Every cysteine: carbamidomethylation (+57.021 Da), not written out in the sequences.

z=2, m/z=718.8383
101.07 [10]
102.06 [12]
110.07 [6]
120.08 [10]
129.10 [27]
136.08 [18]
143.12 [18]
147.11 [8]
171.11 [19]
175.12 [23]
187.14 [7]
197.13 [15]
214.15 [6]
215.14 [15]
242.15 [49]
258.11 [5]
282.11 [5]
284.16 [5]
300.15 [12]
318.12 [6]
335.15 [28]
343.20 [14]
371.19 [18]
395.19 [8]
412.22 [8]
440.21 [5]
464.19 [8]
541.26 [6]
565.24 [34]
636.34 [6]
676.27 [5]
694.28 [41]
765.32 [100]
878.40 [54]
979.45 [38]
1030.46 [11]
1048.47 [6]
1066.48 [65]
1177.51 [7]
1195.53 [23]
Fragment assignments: y1 at 175.12; y2 at 335.15; y3 at 464.19; y4 at 565.24; y5 at 694.28; y6 at 765.32; y7 at 878.40; y8 at 979.45; y9 at 1066.48; y10 at 1195.53; b3 at 242.15; b4 at 371.19; y2-NH3 at 318.12; y5-H2O at 676.27; y9-H2O at 1048.47; y10-H2O at 1177.51; b5-H2O at 440.21; b6-H2O at 541.26; a2 at 101.07; a3 at 214.15; a4 at 343.20; int GL-CO at 143.12; int GL at 171.11; int TL-CO at 187.14; int TL-H2O at 197.13; int TL at 215.14; int GLE at 300.15; E immonium at 102.06
Hits: {"AGLESTLAETECR": 0.99}
Modified residues: only the fixed ones; Error: +0.5 ppm; Cleavages seen: 10 of 12; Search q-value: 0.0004; Residues whose order the peaks leave open: A1-L3

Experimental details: Organism(s): Capra hircus. The sample: material: rumen fluid. Digestion enzyme: trypsin. Measured on Q Exactive HF.